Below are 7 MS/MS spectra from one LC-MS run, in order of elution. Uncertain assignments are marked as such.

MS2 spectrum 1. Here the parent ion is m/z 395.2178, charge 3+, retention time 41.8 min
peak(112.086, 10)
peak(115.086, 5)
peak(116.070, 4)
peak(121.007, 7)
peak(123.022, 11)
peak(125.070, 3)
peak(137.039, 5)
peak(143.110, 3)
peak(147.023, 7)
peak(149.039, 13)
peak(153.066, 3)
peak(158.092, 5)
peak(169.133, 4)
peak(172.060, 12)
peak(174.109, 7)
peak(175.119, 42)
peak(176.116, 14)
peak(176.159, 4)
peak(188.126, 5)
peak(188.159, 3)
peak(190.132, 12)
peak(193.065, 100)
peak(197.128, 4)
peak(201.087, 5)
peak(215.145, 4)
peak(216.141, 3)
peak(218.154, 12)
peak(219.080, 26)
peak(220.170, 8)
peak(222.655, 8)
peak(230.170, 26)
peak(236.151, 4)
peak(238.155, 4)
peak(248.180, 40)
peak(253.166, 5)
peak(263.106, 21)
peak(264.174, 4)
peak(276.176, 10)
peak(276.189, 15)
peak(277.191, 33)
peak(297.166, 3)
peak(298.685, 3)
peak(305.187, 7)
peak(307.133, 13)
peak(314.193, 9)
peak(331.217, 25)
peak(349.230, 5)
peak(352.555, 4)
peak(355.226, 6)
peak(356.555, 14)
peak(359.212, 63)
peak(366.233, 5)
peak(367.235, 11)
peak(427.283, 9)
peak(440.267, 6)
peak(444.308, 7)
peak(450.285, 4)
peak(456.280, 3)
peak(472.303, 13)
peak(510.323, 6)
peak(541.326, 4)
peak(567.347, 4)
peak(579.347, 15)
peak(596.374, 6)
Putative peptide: (tmt)-ELST(ph)LRR - 85%; or (tmt)-ELS(ph)TLRR - 15%
From protein: Spectrin alpha chain, non-erythrocytic 1 (SPTAN1, Q13813)
Observed mass: 1182.632 Da
Peaks accounted for (first sequence):
peak(112.086, 10) = imm(R-17)
peak(115.086, 5) = unassigned
peak(116.070, 4) = unassigned
peak(121.007, 7) = unassigned
peak(123.022, 11) = unassigned
peak(125.070, 3) = unassigned
peak(137.039, 5) = unassigned
peak(143.110, 3) = unassigned
peak(147.023, 7) = unassigned
peak(149.039, 13) = unassigned
peak(153.066, 3) = unassigned
peak(158.092, 5) = y1-17
peak(169.133, 4) = unassigned
peak(172.060, 12) = unassigned
peak(174.109, 7) = unassigned
peak(175.119, 42) = y1
peak(176.116, 14) = unassigned
peak(176.159, 4) = unassigned
peak(188.126, 5) = unassigned
peak(188.159, 3) = unassigned
peak(190.132, 12) = unassigned
peak(193.065, 100) = unassigned
peak(197.128, 4) = unassigned
peak(201.087, 5) = unassigned
peak(215.145, 4) = unassigned
peak(216.141, 3) = unassigned
peak(218.154, 12) = unassigned
peak(219.080, 26) = unassigned
peak(220.170, 8) = unassigned
peak(222.655, 8) = y3(2+)
peak(230.170, 26) = whole tag
peak(236.151, 4) = unassigned
peak(238.155, 4) = unassigned
peak(248.180, 40) = unassigned
peak(253.166, 5) = unassigned
peak(263.106, 21) = unassigned
peak(264.174, 4) = y4-98(2+)
peak(276.176, 10) = unassigned
peak(276.189, 15) = unassigned
peak(277.191, 33) = unassigned
peak(297.166, 3) = unassigned
peak(298.685, 3) = unassigned
peak(305.187, 7) = unassigned
peak(307.133, 13) = unassigned
peak(314.193, 9) = y2-17
peak(331.217, 25) = y2
peak(349.230, 5) = unassigned
peak(352.555, 4) = unassigned
peak(355.226, 6) = unassigned
peak(356.555, 14) = unassigned
peak(359.212, 63) = b1
peak(366.233, 5) = unassigned
peak(367.235, 11) = unassigned
peak(427.283, 9) = y3-17
peak(440.267, 6) = unassigned
peak(444.308, 7) = y3
peak(450.285, 4) = unassigned
peak(456.280, 3) = b6-98(2+)
peak(472.303, 13) = b2
peak(510.323, 6) = unassigned
peak(541.326, 4) = b3-18
peak(567.347, 4) = unassigned
peak(579.347, 15) = unassigned
peak(596.374, 6) = unassigned

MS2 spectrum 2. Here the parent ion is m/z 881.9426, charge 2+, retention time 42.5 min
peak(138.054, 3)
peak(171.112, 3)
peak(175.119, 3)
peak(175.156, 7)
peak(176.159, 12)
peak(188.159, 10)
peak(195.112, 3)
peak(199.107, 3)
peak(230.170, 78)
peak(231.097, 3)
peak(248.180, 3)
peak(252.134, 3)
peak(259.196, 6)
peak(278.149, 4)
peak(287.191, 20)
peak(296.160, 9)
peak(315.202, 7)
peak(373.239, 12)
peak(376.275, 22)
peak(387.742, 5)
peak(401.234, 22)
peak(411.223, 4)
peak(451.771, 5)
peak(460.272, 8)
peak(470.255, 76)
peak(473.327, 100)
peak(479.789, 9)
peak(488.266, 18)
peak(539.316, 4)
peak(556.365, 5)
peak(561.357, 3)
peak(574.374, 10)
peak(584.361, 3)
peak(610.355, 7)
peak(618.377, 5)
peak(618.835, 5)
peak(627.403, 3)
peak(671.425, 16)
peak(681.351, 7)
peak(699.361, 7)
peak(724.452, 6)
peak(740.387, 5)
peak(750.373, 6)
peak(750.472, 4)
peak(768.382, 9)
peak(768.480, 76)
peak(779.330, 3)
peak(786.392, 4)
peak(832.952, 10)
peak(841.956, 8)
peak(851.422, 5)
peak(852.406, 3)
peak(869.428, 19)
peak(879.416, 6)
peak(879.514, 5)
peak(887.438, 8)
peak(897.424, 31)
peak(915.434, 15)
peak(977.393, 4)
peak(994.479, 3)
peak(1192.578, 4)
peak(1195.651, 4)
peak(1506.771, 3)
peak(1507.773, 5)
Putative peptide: (tmt)-GNS(ph)PNSEPPTPK(tmt) - 85%; or (tmt)-GNSPNS(ph)EPPTPK(tmt) - 10%
From protein: Protein PRRC2A (PRRC2A, P48634)
Observed mass: 1761.871 Da
Peaks accounted for (first sequence):
peak(138.054, 3) = unassigned
peak(171.112, 3) = internal-PT-28
peak(175.119, 3) = unassigned
peak(175.156, 7) = unassigned
peak(176.159, 12) = unassigned
peak(188.159, 10) = unassigned
peak(195.112, 3) = internal-PP
peak(199.107, 3) = internal-PT
peak(230.170, 78) = whole tag
peak(231.097, 3) = unassigned
peak(248.180, 3) = unassigned
peak(252.134, 3) = unassigned
peak(259.196, 6) = a1
peak(278.149, 4) = internal-PPT-18
peak(287.191, 20) = b1
peak(296.160, 9) = internal-PPT
peak(315.202, 7) = unassigned
peak(373.239, 12) = a2
peak(376.275, 22) = y1
peak(387.742, 5) = unassigned
peak(401.234, 22) = b2
peak(411.223, 4) = unassigned
peak(451.771, 5) = unassigned
peak(460.272, 8) = unassigned
peak(470.255, 76) = b3-98
peak(473.327, 100) = y2
peak(479.789, 9) = unassigned
peak(488.266, 18) = unassigned
peak(539.316, 4) = unassigned
peak(556.365, 5) = y3-18
peak(561.357, 3) = unassigned
peak(574.374, 10) = y3
peak(584.361, 3) = unassigned
peak(610.355, 7) = unassigned
peak(618.377, 5) = unassigned
peak(618.835, 5) = unassigned
peak(627.403, 3) = unassigned
peak(671.425, 16) = y4
peak(681.351, 7) = b5-98
peak(699.361, 7) = unassigned
peak(724.452, 6) = unassigned
peak(740.387, 5) = unassigned
peak(750.373, 6) = unassigned
peak(750.472, 4) = y5-18
peak(768.382, 9) = b6-98
peak(768.480, 76) = y5
peak(779.330, 3) = b5
peak(786.392, 4) = unassigned
peak(832.952, 10) = p-98(2+)
peak(841.956, 8) = unassigned
peak(851.422, 5) = unassigned
peak(852.406, 3) = unassigned
peak(869.428, 19) = unassigned
peak(879.416, 6) = unassigned
peak(879.514, 5) = y6-18
peak(887.438, 8) = unassigned
peak(897.424, 31) = b7-98
peak(915.434, 15) = unassigned
peak(977.393, 4) = b7-18
peak(994.479, 3) = b8-98
peak(1192.578, 4) = b10-98
peak(1195.651, 4) = y9
peak(1506.771, 3) = unassigned
peak(1507.773, 5) = unassigned

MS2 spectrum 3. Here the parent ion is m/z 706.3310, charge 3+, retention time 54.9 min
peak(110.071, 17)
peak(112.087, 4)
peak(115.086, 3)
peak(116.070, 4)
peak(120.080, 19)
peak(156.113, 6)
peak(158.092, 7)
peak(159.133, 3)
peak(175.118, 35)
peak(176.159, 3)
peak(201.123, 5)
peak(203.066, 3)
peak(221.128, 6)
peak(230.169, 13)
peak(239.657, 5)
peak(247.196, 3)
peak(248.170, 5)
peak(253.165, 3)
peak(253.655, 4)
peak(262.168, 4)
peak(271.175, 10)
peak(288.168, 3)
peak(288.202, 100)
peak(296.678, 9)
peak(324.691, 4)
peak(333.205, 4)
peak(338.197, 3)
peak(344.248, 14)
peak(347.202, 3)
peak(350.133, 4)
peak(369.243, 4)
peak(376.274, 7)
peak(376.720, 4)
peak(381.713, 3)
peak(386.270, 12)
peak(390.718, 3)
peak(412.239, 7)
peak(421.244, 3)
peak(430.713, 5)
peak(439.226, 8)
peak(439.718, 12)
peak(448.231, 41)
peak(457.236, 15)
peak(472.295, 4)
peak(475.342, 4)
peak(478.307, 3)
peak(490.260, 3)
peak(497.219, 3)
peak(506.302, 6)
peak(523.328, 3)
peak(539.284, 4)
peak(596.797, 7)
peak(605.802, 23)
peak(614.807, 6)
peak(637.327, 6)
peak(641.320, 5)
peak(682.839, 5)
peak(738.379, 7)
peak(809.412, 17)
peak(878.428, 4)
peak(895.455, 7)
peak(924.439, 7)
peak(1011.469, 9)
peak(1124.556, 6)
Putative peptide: (tmt)-RHS(ph)TSDLSDATFSDIR - 90%; or (tmt)-RHST(ph)SDLSDATFSDIR - 5%
From protein: Rho GTPase-activating protein 23 (ARHGAP23, Q9P227)
Observed mass: 2115.971 Da
Peaks accounted for (first sequence):
peak(110.071, 17) = imm(H)
peak(112.087, 4) = imm(R-17)
peak(115.086, 3) = unassigned
peak(116.070, 4) = unassigned
peak(120.080, 19) = imm(F)
peak(156.113, 6) = unassigned
peak(158.092, 7) = y1-17
peak(159.133, 3) = unassigned
peak(175.118, 35) = y1
peak(176.159, 3) = unassigned
peak(201.123, 5) = internal-LS
peak(203.066, 3) = internal-SD
peak(221.128, 6) = unassigned
peak(230.169, 13) = whole tag
peak(239.657, 5) = unassigned
peak(247.196, 3) = unassigned
peak(248.170, 5) = unassigned
peak(253.165, 3) = b2-18(2+)
peak(253.655, 4) = b2-17(2+)
peak(262.168, 4) = b2(2+)
peak(271.175, 10) = y2-17
peak(288.168, 3) = unassigned
peak(288.202, 100) = y2
peak(296.678, 9) = b3-98(2+)
peak(324.691, 4) = unassigned
peak(333.205, 4) = unassigned
peak(338.197, 3) = unassigned
peak(344.248, 14) = unassigned
peak(347.202, 3) = b4-98(2+)
peak(350.133, 4) = internal-FSD
peak(369.243, 4) = unassigned
peak(376.274, 7) = unassigned
peak(376.720, 4) = unassigned
peak(381.713, 3) = unassigned
peak(386.270, 12) = b1
peak(390.718, 3) = b5-98(2+)
peak(412.239, 7) = unassigned
peak(421.244, 3) = unassigned
peak(430.713, 5) = unassigned
peak(439.226, 8) = unassigned
peak(439.718, 12) = unassigned
peak(448.231, 41) = b6-98(2+)
peak(457.236, 15) = unassigned
peak(472.295, 4) = unassigned
peak(475.342, 4) = unassigned
peak(478.307, 3) = unassigned
peak(490.260, 3) = y4
peak(497.219, 3) = b6(2+)
peak(506.302, 6) = b2-17
peak(523.328, 3) = b2
peak(539.284, 4) = unassigned
peak(596.797, 7) = unassigned
peak(605.802, 23) = b9-98(2+)
peak(614.807, 6) = unassigned
peak(637.327, 6) = y5
peak(641.320, 5) = b10-98(2+)
peak(682.839, 5) = unassigned
peak(738.379, 7) = y6
peak(809.412, 17) = y7
peak(878.428, 4) = unassigned
peak(895.455, 7) = b6-98
peak(924.439, 7) = y8
peak(1011.469, 9) = y9
peak(1124.556, 6) = y10

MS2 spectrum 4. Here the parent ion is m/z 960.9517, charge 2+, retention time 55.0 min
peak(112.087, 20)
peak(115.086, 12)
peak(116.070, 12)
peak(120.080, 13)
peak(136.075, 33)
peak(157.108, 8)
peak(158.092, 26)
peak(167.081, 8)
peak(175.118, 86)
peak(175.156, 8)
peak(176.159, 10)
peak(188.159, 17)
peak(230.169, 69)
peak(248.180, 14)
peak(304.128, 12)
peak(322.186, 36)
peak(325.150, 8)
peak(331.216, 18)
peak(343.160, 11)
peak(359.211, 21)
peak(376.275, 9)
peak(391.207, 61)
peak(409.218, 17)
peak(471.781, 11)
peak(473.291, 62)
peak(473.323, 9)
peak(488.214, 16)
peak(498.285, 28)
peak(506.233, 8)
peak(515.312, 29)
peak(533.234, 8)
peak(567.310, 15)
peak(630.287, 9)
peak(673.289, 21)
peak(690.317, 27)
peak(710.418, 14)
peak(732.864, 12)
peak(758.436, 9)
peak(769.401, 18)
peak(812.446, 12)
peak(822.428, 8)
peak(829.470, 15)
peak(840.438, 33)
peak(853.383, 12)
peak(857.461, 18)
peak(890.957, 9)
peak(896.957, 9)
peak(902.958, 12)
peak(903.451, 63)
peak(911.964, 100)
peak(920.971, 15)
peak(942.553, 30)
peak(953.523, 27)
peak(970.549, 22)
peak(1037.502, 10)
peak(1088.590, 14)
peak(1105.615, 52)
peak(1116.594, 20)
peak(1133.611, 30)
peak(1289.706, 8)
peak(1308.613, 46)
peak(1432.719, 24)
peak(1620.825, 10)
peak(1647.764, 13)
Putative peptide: (tmt)-ERPSSAIYPSDS(ph)FR - 90%
From protein: Rho guanine nucleotide exchange factor 2 (ARHGEF2, Q92974)
Observed mass: 1919.889 Da
Peaks accounted for:
peak(112.087, 20) = imm(R-17)
peak(115.086, 12) = unassigned
peak(116.070, 12) = unassigned
peak(120.080, 13) = imm(F)
peak(136.075, 33) = imm(Y)
peak(157.108, 8) = y1-18
peak(158.092, 26) = y1-17
peak(167.081, 8) = unassigned
peak(175.118, 86) = y1
peak(175.156, 8) = unassigned
peak(176.159, 10) = unassigned
peak(188.159, 17) = unassigned
peak(230.169, 69) = whole tag
peak(248.180, 14) = unassigned
peak(304.128, 12) = unassigned
peak(322.186, 36) = y2
peak(325.150, 8) = unassigned
peak(331.216, 18) = a1
peak(343.160, 11) = internal-PSSA
peak(359.211, 21) = b1
peak(376.275, 9) = unassigned
peak(391.207, 61) = y3-98
peak(409.218, 17) = unassigned
peak(471.781, 11) = unassigned
peak(473.291, 62) = unassigned
peak(473.323, 9) = unassigned
peak(488.214, 16) = unassigned
peak(498.285, 28) = b2-17
peak(506.233, 8) = y4-98
peak(515.312, 29) = b2
peak(533.234, 8) = unassigned
peak(567.310, 15) = b8(2+)
peak(630.287, 9) = unassigned
peak(673.289, 21) = unassigned
peak(690.317, 27) = y6-98
peak(710.418, 14) = unassigned
peak(732.864, 12) = y13-98(2+)
peak(758.436, 9) = unassigned
peak(769.401, 18) = b5-17
peak(812.446, 12) = unassigned
peak(822.428, 8) = unassigned
peak(829.470, 15) = a6
peak(840.438, 33) = b6-17
peak(853.383, 12) = y7-98
peak(857.461, 18) = b6
peak(890.957, 9) = unassigned
peak(896.957, 9) = unassigned
peak(902.958, 12) = unassigned
peak(903.451, 63) = unassigned
peak(911.964, 100) = p-98(2+)
peak(920.971, 15) = unassigned
peak(942.553, 30) = a7
peak(953.523, 27) = b7-17
peak(970.549, 22) = b7
peak(1037.502, 10) = y9-98
peak(1088.590, 14) = unassigned
peak(1105.615, 52) = a8
peak(1116.594, 20) = b8-17
peak(1133.611, 30) = b8
peak(1289.706, 8) = unassigned
peak(1308.613, 46) = y12-98
peak(1432.719, 24) = b11
peak(1620.825, 10) = unassigned
peak(1647.764, 13) = unassigned

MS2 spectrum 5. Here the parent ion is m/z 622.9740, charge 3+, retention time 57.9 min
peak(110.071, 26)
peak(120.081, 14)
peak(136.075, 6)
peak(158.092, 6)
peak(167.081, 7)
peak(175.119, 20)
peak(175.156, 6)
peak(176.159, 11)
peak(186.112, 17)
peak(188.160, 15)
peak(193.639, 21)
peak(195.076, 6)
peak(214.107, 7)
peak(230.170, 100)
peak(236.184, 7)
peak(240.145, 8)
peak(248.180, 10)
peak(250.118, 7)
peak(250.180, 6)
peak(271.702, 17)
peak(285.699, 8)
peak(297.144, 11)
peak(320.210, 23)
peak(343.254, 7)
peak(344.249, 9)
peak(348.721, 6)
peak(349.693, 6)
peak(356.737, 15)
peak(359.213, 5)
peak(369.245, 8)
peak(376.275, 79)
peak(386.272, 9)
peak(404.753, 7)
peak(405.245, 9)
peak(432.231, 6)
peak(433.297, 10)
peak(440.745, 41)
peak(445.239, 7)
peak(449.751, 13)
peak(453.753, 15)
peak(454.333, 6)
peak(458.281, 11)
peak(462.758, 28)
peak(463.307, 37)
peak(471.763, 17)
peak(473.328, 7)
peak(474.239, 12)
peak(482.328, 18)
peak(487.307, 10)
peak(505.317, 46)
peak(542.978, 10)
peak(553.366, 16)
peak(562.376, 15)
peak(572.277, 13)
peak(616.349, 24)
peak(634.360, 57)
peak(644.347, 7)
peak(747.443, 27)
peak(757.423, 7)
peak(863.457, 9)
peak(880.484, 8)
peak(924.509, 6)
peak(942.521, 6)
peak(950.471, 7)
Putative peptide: (tmt)-RLAS(ph)TS(ph)DIEEK(tmt) - 65%; or (tmt)-RLAS(ph)T(ph)SDIEEK(tmt) - 30%
From protein: Protein phosphatase 1 regulatory subunit 12A (PPP1R12A, O14974)
Observed mass: 1865.900 Da
Peaks accounted for (first sequence):
peak(110.071, 26) = unassigned
peak(120.081, 14) = unassigned
peak(136.075, 6) = unassigned
peak(158.092, 6) = unassigned
peak(167.081, 7) = unassigned
peak(175.119, 20) = unassigned
peak(175.156, 6) = unassigned
peak(176.159, 11) = unassigned
peak(186.112, 17) = unassigned
peak(188.160, 15) = unassigned
peak(193.639, 21) = b1(2+)
peak(195.076, 6) = unassigned
peak(214.107, 7) = unassigned
peak(230.170, 100) = whole tag
peak(236.184, 7) = unassigned
peak(240.145, 8) = unassigned
peak(248.180, 10) = unassigned
peak(250.118, 7) = unassigned
peak(250.180, 6) = b2(2+)
peak(271.702, 17) = unassigned
peak(285.699, 8) = b3(2+)
peak(297.144, 11) = unassigned
peak(320.210, 23) = b4-98(2+)
peak(343.254, 7) = unassigned
peak(344.249, 9) = unassigned
peak(348.721, 6) = unassigned
peak(349.693, 6) = unassigned
peak(356.737, 15) = unassigned
peak(359.213, 5) = unassigned
peak(369.245, 8) = unassigned
peak(376.275, 79) = y1
peak(386.272, 9) = b1
peak(404.753, 7) = unassigned
peak(405.245, 9) = unassigned
peak(432.231, 6) = unassigned
peak(433.297, 10) = unassigned
peak(440.745, 41) = unassigned
peak(445.239, 7) = unassigned
peak(449.751, 13) = unassigned
peak(453.753, 15) = unassigned
peak(454.333, 6) = unassigned
peak(458.281, 11) = unassigned
peak(462.758, 28) = unassigned
peak(463.307, 37) = unassigned
peak(471.763, 17) = unassigned
peak(473.328, 7) = unassigned
peak(474.239, 12) = unassigned
peak(482.328, 18) = b2-17
peak(487.307, 10) = y2-18
peak(505.317, 46) = y2
peak(542.978, 10) = unassigned
peak(553.366, 16) = b3-17
peak(562.376, 15) = unassigned
peak(572.277, 13) = unassigned
peak(616.349, 24) = y3-18
peak(634.360, 57) = y3
peak(644.347, 7) = unassigned
peak(747.443, 27) = y4
peak(757.423, 7) = unassigned
peak(863.457, 9) = unassigned
peak(880.484, 8) = unassigned
peak(924.509, 6) = unassigned
peak(942.521, 6) = unassigned
peak(950.471, 7) = unassigned

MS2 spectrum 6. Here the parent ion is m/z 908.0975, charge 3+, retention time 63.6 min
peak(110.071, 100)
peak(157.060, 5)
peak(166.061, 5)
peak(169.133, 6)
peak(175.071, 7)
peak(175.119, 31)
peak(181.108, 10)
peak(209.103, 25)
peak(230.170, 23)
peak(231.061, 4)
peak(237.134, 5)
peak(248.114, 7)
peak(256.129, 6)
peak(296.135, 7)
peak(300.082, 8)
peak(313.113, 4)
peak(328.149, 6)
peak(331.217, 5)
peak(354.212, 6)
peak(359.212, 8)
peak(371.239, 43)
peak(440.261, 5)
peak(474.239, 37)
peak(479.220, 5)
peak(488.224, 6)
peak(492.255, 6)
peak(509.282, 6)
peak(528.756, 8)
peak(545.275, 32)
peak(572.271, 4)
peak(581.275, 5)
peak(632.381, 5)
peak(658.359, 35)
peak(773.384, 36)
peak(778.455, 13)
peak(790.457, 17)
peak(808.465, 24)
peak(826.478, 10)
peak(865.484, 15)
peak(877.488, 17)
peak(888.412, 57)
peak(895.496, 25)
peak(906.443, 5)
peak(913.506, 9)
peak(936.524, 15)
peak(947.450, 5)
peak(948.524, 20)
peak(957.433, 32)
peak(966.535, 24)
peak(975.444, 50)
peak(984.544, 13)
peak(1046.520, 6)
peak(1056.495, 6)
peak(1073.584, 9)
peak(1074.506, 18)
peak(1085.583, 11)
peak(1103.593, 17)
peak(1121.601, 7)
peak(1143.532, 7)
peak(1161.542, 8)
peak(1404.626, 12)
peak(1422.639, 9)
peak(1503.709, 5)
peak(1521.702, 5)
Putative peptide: (tmt)-EDALDDSVSSSSVHAS(ph)PLASSPVR - 40%; or (tmt)-EDALDDSVSSSSVHASPLASS(ph)PVR - 35%; or (tmt)-EDALDDSVSSSS(ph)VHASPLASSPVR - 15%; or (tmt)-EDALDDSVSSS(ph)SVHASPLASSPVR - 5%
Observed mass: 2721.271 Da
Peaks accounted for (first sequence):
peak(110.071, 100) = imm(H)
peak(157.060, 5) = internal-SS-18
peak(166.061, 5) = unassigned
peak(169.133, 6) = unassigned
peak(175.071, 7) = internal-SS
peak(175.119, 31) = y1
peak(181.108, 10) = internal-HA-28
peak(209.103, 25) = internal-HA
peak(230.170, 23) = whole tag
peak(231.061, 4) = internal-DD
peak(237.134, 5) = internal-VH
peak(248.114, 7) = unassigned
peak(256.129, 6) = unassigned
peak(296.135, 7) = unassigned
peak(300.082, 8) = unassigned
peak(313.113, 4) = unassigned
peak(328.149, 6) = unassigned
peak(331.217, 5) = a1
peak(354.212, 6) = y3-17
peak(359.212, 8) = b1
peak(371.239, 43) = y3
peak(440.261, 5) = y4-18
peak(474.239, 37) = b2
peak(479.220, 5) = unassigned
peak(488.224, 6) = unassigned
peak(492.255, 6) = unassigned
peak(509.282, 6) = unassigned
peak(528.756, 8) = unassigned
peak(545.275, 32) = b3
peak(572.271, 4) = unassigned
peak(581.275, 5) = unassigned
peak(632.381, 5) = unassigned
peak(658.359, 35) = b4
peak(773.384, 36) = b5
peak(778.455, 13) = unassigned
peak(790.457, 17) = unassigned
peak(808.465, 24) = y8-18
peak(826.478, 10) = y8
peak(865.484, 15) = unassigned
peak(877.488, 17) = unassigned
peak(888.412, 57) = b6
peak(895.496, 25) = y9-98
peak(906.443, 5) = unassigned
peak(913.506, 9) = unassigned
peak(936.524, 15) = unassigned
peak(947.450, 5) = a7
peak(948.524, 20) = unassigned
peak(957.433, 32) = b7-18
peak(966.535, 24) = y10-98
peak(975.444, 50) = b7
peak(984.544, 13) = unassigned
peak(1046.520, 6) = a8
peak(1056.495, 6) = b8-18
peak(1073.584, 9) = unassigned
peak(1074.506, 18) = b8
peak(1085.583, 11) = unassigned
peak(1103.593, 17) = y11-98
peak(1121.601, 7) = unassigned
peak(1143.532, 7) = b9-18
peak(1161.542, 8) = b9
peak(1404.626, 12) = b12-18
peak(1422.639, 9) = b12
peak(1503.709, 5) = b13-18
peak(1521.702, 5) = b13

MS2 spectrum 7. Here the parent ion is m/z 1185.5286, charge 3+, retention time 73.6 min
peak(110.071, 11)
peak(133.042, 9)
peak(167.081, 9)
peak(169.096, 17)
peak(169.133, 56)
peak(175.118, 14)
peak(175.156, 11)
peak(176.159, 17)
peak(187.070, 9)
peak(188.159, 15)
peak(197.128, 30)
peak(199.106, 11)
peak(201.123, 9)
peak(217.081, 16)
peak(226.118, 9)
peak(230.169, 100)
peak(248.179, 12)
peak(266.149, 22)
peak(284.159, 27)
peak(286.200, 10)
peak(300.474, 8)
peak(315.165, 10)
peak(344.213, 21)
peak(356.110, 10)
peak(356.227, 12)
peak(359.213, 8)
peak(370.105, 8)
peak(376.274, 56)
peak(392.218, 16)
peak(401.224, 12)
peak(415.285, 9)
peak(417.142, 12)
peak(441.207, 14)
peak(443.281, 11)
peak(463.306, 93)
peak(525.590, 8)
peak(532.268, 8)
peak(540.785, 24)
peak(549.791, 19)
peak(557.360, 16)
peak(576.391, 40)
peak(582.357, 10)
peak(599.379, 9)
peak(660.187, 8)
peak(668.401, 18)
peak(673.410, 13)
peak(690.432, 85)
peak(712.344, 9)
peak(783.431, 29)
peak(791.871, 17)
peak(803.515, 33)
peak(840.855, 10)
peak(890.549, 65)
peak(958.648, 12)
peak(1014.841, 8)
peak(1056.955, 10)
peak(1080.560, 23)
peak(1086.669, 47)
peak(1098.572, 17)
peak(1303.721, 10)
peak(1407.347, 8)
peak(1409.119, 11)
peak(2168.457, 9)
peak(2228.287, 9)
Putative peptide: (tmt)-NVRS(ph)DISDQEEDEES(ph)EGC(cam)PVSINLSK(tmt) - 98%
From protein: Pericentriolar material 1 protein (PCM1, Q15154)
Observed mass: 3553.564 Da
Peaks accounted for:
peak(110.071, 11) = unassigned
peak(133.042, 9) = imm(C(cam))
peak(167.081, 9) = unassigned
peak(169.096, 17) = unassigned
peak(169.133, 56) = internal-PV-28
peak(175.118, 14) = unassigned
peak(175.156, 11) = unassigned
peak(176.159, 17) = unassigned
peak(187.070, 9) = internal-EG
peak(188.159, 15) = unassigned
peak(197.128, 30) = internal-PV
peak(199.106, 11) = unassigned
peak(201.123, 9) = internal-IS
peak(217.081, 16) = unassigned
peak(226.118, 9) = unassigned
peak(230.169, 100) = whole tag
peak(248.179, 12) = unassigned
peak(266.149, 22) = internal-PVS-18
peak(284.159, 27) = internal-PVS
peak(286.200, 10) = unassigned
peak(300.474, 8) = unassigned
peak(315.165, 10) = internal-SIN
peak(344.213, 21) = b1
peak(356.110, 10) = unassigned
peak(356.227, 12) = unassigned
peak(359.213, 8) = unassigned
peak(370.105, 8) = unassigned
peak(376.274, 56) = y1
peak(392.218, 16) = b5-98(2+)
peak(401.224, 12) = unassigned
peak(415.285, 9) = a2
peak(417.142, 12) = unassigned
peak(441.207, 14) = b5(2+)
peak(443.281, 11) = b2
peak(463.306, 93) = y2
peak(525.590, 8) = unassigned
peak(532.268, 8) = unassigned
peak(540.785, 24) = unassigned
peak(549.791, 19) = b8-98(2+)
peak(557.360, 16) = unassigned
peak(576.391, 40) = y3
peak(582.357, 10) = b3-17
peak(599.379, 9) = b3
peak(660.187, 8) = unassigned
peak(668.401, 18) = b4-98
peak(673.410, 13) = y4-17
peak(690.432, 85) = y4
peak(712.344, 9) = unassigned
peak(783.431, 29) = b5-98
peak(791.871, 17) = y12-17(2+)
peak(803.515, 33) = y5
peak(840.855, 10) = b12-17(2+)
peak(890.549, 65) = y6
peak(958.648, 12) = unassigned
peak(1014.841, 8) = unassigned
peak(1056.955, 10) = unassigned
peak(1080.560, 23) = unassigned
peak(1086.669, 47) = y8
peak(1098.572, 17) = b8-98
peak(1303.721, 10) = y10
peak(1407.347, 8) = unassigned
peak(1409.119, 11) = unassigned
peak(2168.457, 9) = unassigned
peak(2228.287, 9) = unassigned

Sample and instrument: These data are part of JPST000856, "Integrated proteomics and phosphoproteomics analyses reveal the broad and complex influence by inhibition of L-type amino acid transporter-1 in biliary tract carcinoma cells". Sample origin: Homo sapiens. The sample: strain: KKU-100; material: biliary tract cancer cells; extract: IMAC phosphopeptide enrichment. Digestion of the proteins employed trypsin. Data were collected on Q Exactive.